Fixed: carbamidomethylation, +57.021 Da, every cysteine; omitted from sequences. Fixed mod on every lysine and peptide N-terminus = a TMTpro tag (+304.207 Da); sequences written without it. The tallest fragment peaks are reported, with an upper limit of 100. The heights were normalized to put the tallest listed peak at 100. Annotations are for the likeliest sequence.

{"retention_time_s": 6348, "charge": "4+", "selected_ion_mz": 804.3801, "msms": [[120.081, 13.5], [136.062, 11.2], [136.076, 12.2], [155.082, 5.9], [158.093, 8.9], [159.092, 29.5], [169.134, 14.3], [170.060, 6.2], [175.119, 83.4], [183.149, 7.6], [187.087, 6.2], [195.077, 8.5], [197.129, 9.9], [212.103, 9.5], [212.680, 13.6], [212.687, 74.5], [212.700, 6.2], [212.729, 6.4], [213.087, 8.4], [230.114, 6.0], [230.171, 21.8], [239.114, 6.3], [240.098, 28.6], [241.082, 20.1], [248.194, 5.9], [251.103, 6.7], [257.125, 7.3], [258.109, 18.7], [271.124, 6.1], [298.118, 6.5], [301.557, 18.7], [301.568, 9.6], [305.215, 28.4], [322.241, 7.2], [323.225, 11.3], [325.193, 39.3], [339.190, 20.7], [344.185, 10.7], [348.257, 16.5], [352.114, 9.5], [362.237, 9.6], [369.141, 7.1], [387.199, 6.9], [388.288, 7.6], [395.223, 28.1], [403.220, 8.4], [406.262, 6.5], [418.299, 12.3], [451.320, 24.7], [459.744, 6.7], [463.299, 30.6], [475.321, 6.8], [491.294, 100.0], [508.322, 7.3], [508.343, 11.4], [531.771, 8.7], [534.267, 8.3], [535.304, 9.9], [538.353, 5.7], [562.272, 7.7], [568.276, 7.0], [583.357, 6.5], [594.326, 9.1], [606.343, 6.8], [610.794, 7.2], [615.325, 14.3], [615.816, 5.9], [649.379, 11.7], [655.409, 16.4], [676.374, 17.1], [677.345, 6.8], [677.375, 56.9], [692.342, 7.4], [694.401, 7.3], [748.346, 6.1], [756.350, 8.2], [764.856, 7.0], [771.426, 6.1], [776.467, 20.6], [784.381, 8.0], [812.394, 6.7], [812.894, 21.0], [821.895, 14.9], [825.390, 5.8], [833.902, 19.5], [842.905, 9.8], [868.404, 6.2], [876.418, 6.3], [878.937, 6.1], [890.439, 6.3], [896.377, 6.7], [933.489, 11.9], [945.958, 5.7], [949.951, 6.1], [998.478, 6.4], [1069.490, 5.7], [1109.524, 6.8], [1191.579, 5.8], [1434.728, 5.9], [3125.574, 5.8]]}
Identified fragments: {"175.12": "y1 +R", "387.20": "y3 +PD", "534.27": "y4 +F", "395.22": "y6^2 +VR", "459.74": "y7^2 +E", "491.29": "b1 +W", "677.38": "b2 +W", "933.49": "b4 +QQ", "1191.58": "b6 +EE", "158.09": "y1-17", "771.43": "y6-18", "842.91": "y14-98^2", "463.30": "a1", "649.38": "a2", "120.08": "imm F", "159.09": "imm W", "305.22": "tag ion"}
Likeliest peptide: WWQQEEQLGPEES(+79.97)REEVRFPDR (0.90)
Monoisotopic mass: 3213.4841 Da
Precursor mass error: +2.2 ppm
Species: Mus musculus
Precursor neutral mass: 3213.491 Da
Order taken from the database: Q7-E15, V17-R18, P20-D21

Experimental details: Organism: Mus musculus. Sample conditions: material: brain. The proteins underwent trypsin digestion. The instrument was Q Exactive HF, and the fragmentation method was HCD.